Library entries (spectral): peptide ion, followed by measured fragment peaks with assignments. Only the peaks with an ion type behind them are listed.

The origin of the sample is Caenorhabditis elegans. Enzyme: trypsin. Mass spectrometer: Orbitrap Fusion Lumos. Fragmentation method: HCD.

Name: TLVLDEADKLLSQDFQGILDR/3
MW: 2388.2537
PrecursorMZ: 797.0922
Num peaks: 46
175.120 20 y1+
185.165 10 LV-CO internal
187.145 100 a2+
213.161 7 LV internal
215.140 98 b2+
229.119 5 LD internal
244.130 5 DK internal
245.078 7 DE internal
290.148 8 y2+
314.209 38 b3+
316.115 5 DEA internal
328.188 5 VLD internal
331.127 6 SQD internal
358.163 5 LDE internal
403.233 20 y3+
431.142 8 DEAD internal
516.319 6 y4+
537.274 5 y9-H2O++
573.339 43 y5+
684.369 8 y6-NH3+
701.398 22 y6+
766.928 11 y13++
848.466 44 y7+
859.966 5 y15++
860.468 7 y15++ iso1
924.486 8 y16++
924.984 12 y16++ iso1
963.494 37 y8+
973.489 6 y17-NH3++
981.996 18 y17++
982.498 27 y17++ iso1
985.525 8 b9+
1030.033 5 y18-NH3++
1038.536 23 y18++
1039.041 44 y18++ iso1
1074.527 6 y9-NH3+
1080.594 6 b10-H2O+
1088.073 27 y19++
1091.551 18 y9+
1098.606 14 b10+
1160.577 5 y10-H2O+
1161.565 6 y10-NH3+
1178.584 77 y10+
1274.651 5 y11-NH3+
1291.670 45 y11+
1404.751 29 y12+
Probability: 99%

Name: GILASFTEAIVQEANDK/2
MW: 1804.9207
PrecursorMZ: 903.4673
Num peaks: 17
143.117 14 a2+
171.114 33 b2+
284.198 73 b3+
376.183 27 y3+
447.222 34 y4+
576.270 25 y5+
687.291 34 y6-NH3+
704.320 42 y6+
803.392 100 y7+
872.448 22 b9-H2O+
916.471 62 y8+
987.508 45 y9+
1116.553 49 y10+
1217.607 97 y11+
1364.673 33 y12+
1451.704 77 y13+
1522.760 39 y14+
Probability: 99%

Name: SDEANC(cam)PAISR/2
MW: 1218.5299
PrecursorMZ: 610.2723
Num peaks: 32
173.092 2 EA-CO internal
175.071 11 a2+
175.119 4 y1+
185.056 3 b2-H2O+
201.087 5 EA internal
203.066 40 b2+
245.078 7 DE internal
262.151 33 y2+
275.082 4 NC(cam) internal
297.121 6 EAN-H2O internal
314.098 7 b3-H2O+
315.132 3 EAN internal
316.118 4 DEA internal
332.110 27 b3+
375.236 9 y3+
385.137 4 b4-H2O+
403.147 8 b4+
446.275 9 y4+
500.162 6 b5-NH3+
517.193 7 b5+
526.300 3 y5-NH3+
543.327 100 y5+
677.221 8 b6+
685.348 3 y6-H2O+
686.331 4 y6-NH3+
703.359 49 y6+
800.378 6 y7-NH3+
817.402 83 y7+
871.413 6 y8-NH3+
888.440 53 y8+
999.462 4 y9-H2O+
1017.484 15 y9+
Probability: 99%

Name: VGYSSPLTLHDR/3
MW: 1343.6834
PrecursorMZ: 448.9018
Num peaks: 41
110.071 3 Imm-H
129.103 10 a2+
136.076 51 Imm-Y
147.077 4 SS-CO internal
157.062 4 SS-H2O internal
157.098 13 b2+
175.073 4 SS internal
175.120 26 y1+
183.150 15 PL-CO internal
185.093 5 SP internal
193.098 42 GY-CO internal
211.145 9 PL internal
214.107 5 y3++
221.093 21 GY internal
223.109 6 YS-CO internal
233.093 8 YS-H2O internal
251.105 4 YS internal
280.167 4 SPL-H2O internal
290.115 14 GYS-H2O internal
290.149 10 y2+
294.183 7 PLT-H2O internal
298.179 6 SPL internal
308.127 9 GYS internal
312.196 5 PLT internal
377.717 7 y6++
410.179 5 y3-NH3+
417.239 12 y7-H2O++
426.244 57 y7++
427.208 28 y3+
460.754 8 y8-H2O++
469.760 15 y8++
513.275 8 y9++
540.293 29 y4+
623.325 4 y11++
641.342 87 y5+
754.426 33 y6+
833.471 4 y7-H2O+
834.452 6 y7-NH3+
851.479 100 y7+
938.512 22 y8+
1025.544 34 y9+
Probability: 99%